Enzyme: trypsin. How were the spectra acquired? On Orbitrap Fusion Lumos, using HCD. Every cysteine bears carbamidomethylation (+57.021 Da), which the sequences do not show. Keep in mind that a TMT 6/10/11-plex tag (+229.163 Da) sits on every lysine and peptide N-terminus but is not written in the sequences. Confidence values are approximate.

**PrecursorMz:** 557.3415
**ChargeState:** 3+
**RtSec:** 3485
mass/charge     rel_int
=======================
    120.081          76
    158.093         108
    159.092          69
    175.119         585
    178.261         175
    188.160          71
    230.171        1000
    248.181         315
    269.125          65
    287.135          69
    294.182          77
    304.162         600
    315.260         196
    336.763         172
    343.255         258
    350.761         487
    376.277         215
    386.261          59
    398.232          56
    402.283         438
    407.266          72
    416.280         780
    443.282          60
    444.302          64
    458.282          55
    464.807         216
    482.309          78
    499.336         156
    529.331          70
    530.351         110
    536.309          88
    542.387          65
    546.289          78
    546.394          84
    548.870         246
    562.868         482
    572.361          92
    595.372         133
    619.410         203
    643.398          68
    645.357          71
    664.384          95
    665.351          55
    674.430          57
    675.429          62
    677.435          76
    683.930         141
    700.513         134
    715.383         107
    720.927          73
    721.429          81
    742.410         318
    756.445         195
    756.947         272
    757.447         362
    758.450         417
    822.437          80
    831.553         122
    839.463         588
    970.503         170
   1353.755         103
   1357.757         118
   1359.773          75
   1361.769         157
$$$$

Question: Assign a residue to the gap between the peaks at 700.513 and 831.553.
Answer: A difference of 131.040 is observed; it matches methionine (M), residue mass 131.040.

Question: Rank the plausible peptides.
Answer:
  LKMPPVLEER (prob. 0.99)

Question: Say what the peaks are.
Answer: 158.093 [y1-NH3], 175.119 [y1], 230.171 [intact tag], 287.135 [y2-NH3], 294.182 [internal PPV], 304.162 [y2], 315.260 [a1], 343.255 [b1], 350.761 [b2++], 407.266 [internal PPVL], 416.280 [b3++], 464.807 [b4++], 536.309 [internal PPVLE], 546.289 [y4], 562.868 [b6++], 619.410 [b7++], 645.357 [y5], 664.384 [y9++], 665.351 [internal PPVLEE], 683.930 [b8++], 700.513 [b2], 742.410 [y6], 822.437 [y7-NH3], 831.553 [b3], 839.463 [y7], 970.503 [y8]